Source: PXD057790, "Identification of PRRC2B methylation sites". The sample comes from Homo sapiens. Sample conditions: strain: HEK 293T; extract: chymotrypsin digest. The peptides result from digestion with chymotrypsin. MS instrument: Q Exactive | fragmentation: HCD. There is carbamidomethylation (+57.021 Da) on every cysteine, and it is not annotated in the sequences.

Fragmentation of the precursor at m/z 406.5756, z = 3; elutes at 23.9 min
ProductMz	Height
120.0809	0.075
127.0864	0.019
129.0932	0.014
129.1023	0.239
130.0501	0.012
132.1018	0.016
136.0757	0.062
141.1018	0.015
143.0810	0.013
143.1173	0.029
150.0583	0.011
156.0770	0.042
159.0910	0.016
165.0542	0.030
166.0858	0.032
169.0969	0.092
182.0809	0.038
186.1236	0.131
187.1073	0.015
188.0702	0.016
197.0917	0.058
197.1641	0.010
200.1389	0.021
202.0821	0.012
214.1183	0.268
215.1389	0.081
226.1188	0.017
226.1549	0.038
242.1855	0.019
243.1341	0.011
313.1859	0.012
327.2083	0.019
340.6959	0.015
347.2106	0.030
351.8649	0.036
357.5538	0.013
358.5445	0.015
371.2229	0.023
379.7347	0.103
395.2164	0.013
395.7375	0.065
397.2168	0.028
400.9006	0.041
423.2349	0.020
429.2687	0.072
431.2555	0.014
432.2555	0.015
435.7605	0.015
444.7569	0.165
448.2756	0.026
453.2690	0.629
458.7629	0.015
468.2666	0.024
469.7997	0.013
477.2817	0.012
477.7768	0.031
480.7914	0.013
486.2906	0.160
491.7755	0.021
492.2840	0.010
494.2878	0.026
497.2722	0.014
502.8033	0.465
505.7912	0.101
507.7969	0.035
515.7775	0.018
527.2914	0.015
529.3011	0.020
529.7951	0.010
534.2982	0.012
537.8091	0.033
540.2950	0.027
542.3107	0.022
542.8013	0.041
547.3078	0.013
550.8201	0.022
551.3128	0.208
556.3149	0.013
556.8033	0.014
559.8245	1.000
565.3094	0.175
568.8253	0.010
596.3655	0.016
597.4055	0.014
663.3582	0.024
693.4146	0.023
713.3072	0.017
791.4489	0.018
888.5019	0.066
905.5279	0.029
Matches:
1) VNVPKTRRTF | 99%
Molecular formula: C54H92N18O14 | Calculated mass: 1216.7040 Da | Backbone bonds with an ion: 6 of 9 | Order taken from the database: P4-K5, T6-R7, R8-T9
Peak labels: imm(F) 120.0809 | y1+ 166.0858 | a2+ 186.1236 | b2-NH3+ 197.0917 | b2+ 214.1183 | int. PK 226.1549 | b3+ 313.1859 | y5++ 340.6959 | y6-H2O++ 395.7375 | p-NH3+++ 400.9006 | y3+ 423.2349 | y7-NH3++ 444.7569 | y7++ 453.2690 | y8-NH3++ 494.2878 | y8++ 502.8033 | y9-H2O++ 550.8201 | y9-NH3++ 551.3128 | y9++ 559.8245 | y5-NH3+ 663.3582 | y6-NH3+ 791.4489 | y7-NH3+ 888.5019 | y7+ 905.5279